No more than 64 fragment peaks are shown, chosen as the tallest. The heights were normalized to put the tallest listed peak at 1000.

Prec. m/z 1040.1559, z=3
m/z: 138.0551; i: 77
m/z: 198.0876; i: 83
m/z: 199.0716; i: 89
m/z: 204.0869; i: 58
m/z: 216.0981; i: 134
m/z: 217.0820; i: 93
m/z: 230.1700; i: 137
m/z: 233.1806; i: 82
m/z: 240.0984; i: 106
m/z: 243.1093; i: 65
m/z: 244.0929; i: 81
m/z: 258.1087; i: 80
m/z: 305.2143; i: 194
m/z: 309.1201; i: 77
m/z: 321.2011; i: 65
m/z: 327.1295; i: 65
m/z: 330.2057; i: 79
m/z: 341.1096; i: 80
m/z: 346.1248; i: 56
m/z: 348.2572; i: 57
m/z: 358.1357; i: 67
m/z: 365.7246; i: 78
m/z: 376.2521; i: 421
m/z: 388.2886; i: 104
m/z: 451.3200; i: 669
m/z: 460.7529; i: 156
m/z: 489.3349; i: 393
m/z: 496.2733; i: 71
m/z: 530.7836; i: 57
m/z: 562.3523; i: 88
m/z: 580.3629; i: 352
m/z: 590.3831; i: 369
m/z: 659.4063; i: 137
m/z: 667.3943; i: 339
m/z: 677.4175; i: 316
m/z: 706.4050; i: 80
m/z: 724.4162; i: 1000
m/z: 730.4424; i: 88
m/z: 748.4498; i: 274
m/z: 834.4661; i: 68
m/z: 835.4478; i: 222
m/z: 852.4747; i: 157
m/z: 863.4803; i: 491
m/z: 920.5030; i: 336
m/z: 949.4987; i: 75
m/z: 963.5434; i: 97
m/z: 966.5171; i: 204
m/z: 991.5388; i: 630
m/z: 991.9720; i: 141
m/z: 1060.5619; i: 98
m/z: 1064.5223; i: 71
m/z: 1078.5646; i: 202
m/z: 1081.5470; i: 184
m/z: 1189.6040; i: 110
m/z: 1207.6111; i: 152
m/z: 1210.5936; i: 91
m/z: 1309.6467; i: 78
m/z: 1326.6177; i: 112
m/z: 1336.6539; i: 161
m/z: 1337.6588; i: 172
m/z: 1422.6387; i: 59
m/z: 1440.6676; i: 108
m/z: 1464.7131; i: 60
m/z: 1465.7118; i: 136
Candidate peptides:
1. (+304.21)-ALTSADGASEEQSQNDEDNQGSEK(+304.21)	confident
PTMs: a TMTpro tag on the N-terminus and a TMTpro tag on K24
Formula: C112[13C]14H202N32[15N]4O55
Share of listed intensity explained: 84%
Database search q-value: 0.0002
Protein's organism: Homo sapiens
Precursor neutral mass: 3117.446 Da
Order taken from the database: S13-D16
Peak identities:
m/z: 138.0551; i: 77; assignment: none
m/z: 198.0876; i: 83; assignment: int QS-H2O
m/z: 199.0716; i: 89; assignment: int SE-H2O
m/z: 204.0869; i: 58; assignment: none
m/z: 216.0981; i: 134; assignment: int QS
m/z: 217.0820; i: 93; assignment: int SE
m/z: 230.1700; i: 137; assignment: none
m/z: 233.1806; i: 82; assignment: none
m/z: 240.0984; i: 106; assignment: int EQ-H2O
m/z: 243.1093; i: 65; assignment: int QN
m/z: 244.0929; i: 81; assignment: int ADG
m/z: 258.1087; i: 80; assignment: int EQ
m/z: 305.2143; i: 194; assignment: tag ion
m/z: 309.1201; i: 77; assignment: none
m/z: 321.2011; i: 65; assignment: none
m/z: 327.1295; i: 65; assignment: none
m/z: 330.2057; i: 79; assignment: none
m/z: 341.1096; i: 80; assignment: none
m/z: 346.1248; i: 56; assignment: int SEE
m/z: 348.2572; i: 57; assignment: a1
m/z: 358.1357; i: 67; assignment: int QND
m/z: 365.7246; i: 78; assignment: none
m/z: 376.2521; i: 421; assignment: b1
m/z: 388.2886; i: 104; assignment: none
m/z: 451.3200; i: 669; assignment: y1
m/z: 460.7529; i: 156; assignment: none
m/z: 489.3349; i: 393; assignment: b2
m/z: 496.2733; i: 71; assignment: none
m/z: 530.7836; i: 57; assignment: none
m/z: 562.3523; i: 88; assignment: y2-H2O
m/z: 580.3629; i: 352; assignment: y2
m/z: 590.3831; i: 369; assignment: b3
m/z: 659.4063; i: 137; assignment: b4-H2O
m/z: 667.3943; i: 339; assignment: y3
m/z: 677.4175; i: 316; assignment: b4
m/z: 706.4050; i: 80; assignment: y4-H2O
m/z: 724.4162; i: 1000; assignment: y4
m/z: 730.4424; i: 88; assignment: b5-H2O
m/z: 748.4498; i: 274; assignment: b5
m/z: 834.4661; i: 68; assignment: y5-H2O
m/z: 835.4478; i: 222; assignment: y5-NH3
m/z: 852.4747; i: 157; assignment: y5
m/z: 863.4803; i: 491; assignment: b6
m/z: 920.5030; i: 336; assignment: b7
m/z: 949.4987; i: 75; assignment: y6-NH3
m/z: 963.5434; i: 97; assignment: a8
m/z: 966.5171; i: 204; assignment: y6
m/z: 991.5388; i: 630; assignment: b8
m/z: 991.9720; i: 141; assignment: none
m/z: 1060.5619; i: 98; assignment: b9-H2O
m/z: 1064.5223; i: 71; assignment: y7-NH3
m/z: 1078.5646; i: 202; assignment: b9
m/z: 1081.5470; i: 184; assignment: y7
m/z: 1189.6040; i: 110; assignment: b10-H2O
m/z: 1207.6111; i: 152; assignment: b10
m/z: 1210.5936; i: 91; assignment: y8
m/z: 1309.6467; i: 78; assignment: none
m/z: 1326.6177; i: 112; assignment: none
m/z: 1336.6539; i: 161; assignment: b11
m/z: 1337.6588; i: 172; assignment: b11 isotope
m/z: 1422.6387; i: 59; assignment: y10-NH3
m/z: 1440.6676; i: 108; assignment: none
m/z: 1464.7131; i: 60; assignment: b12
m/z: 1465.7118; i: 136; assignment: none

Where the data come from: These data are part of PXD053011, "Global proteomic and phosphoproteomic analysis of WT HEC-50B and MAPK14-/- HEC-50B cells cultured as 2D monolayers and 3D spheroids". The origin of the sample is Homo sapiens. The sample: strain: HEC-50B; material: cells; time: 12 days culture; extract: phosphopeptides (Fe-NTA enrichment); mixed conditions: wild type and MAPK14 knockout, 2D monolayer and 3D spheroid; fraction: 4. Proteins were proteolysed with trypsin. Peptides were fragmented with HCD and the spectra were recorded on Orbitrap Exploris 480.